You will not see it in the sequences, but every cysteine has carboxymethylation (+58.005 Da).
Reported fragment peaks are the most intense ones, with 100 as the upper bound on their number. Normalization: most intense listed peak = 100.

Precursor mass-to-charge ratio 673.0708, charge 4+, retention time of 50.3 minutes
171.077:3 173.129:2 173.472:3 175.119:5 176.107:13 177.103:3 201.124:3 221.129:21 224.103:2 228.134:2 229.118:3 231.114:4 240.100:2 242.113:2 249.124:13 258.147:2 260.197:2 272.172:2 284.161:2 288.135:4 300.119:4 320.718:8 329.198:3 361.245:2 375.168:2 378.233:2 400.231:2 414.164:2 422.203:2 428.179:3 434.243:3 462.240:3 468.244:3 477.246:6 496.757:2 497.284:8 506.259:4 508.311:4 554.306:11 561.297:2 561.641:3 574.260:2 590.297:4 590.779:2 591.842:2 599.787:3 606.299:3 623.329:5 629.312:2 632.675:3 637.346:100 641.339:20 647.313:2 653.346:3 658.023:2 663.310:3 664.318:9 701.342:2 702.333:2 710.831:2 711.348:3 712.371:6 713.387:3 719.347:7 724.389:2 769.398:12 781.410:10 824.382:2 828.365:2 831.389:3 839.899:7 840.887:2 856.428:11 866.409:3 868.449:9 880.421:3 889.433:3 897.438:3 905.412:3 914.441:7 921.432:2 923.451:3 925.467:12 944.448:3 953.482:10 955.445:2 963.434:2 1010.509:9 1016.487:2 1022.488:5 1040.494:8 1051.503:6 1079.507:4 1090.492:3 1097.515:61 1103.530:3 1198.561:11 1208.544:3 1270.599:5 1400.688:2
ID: GFSGLQGPP(ox)GPPGSP(ox)GEQGPSGASGPAGPR [tentative] or GFSGLQGPP(ox)GPP(ox)GSPGEQGPSGASGPAGPR [doubtful]
Peaks accounted for (first sequence): y1 at 175.119 | a2 at 177.103 | int. PGS-18 at 224.103 | int. PGS at 242.113 | int. SGL at 258.147 | y2 at 272.172 | int. P(ox)GE at 300.119 | y3 at 329.198 | y4 at 400.231 | int. P(ox)GPPG at 422.203 | int. P(ox)GEQ at 428.179 | a5 at 434.243 | b5 at 462.240 | y11-18^2 at 468.244 | y11^2 at 477.246 | y12-18^2 at 496.757 | y5 at 497.284 | y6 at 554.306 | b6 at 590.297 | y7-18 at 623.329 | b7-18 at 629.312 | y7 at 641.339 | b7 at 647.313 | y16-17^2 at 710.831 | y8 at 712.371 | y16^2 at 719.347 | y9 at 769.398 | y19-17^2 at 831.389 | y19^2 at 839.899 | y10 at 856.428 | b10 at 914.441 | y11 at 953.482 | y12 at 1010.509

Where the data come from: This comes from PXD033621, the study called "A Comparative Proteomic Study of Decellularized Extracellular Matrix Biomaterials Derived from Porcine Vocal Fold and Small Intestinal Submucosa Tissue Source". The sample was obtained from Sus scrofa. Experimental condition: material: vocal fold; treatment: decellularized. Proteins were subjected to digestion with trypsin. The spectra were recorded on Orbitrap Fusion.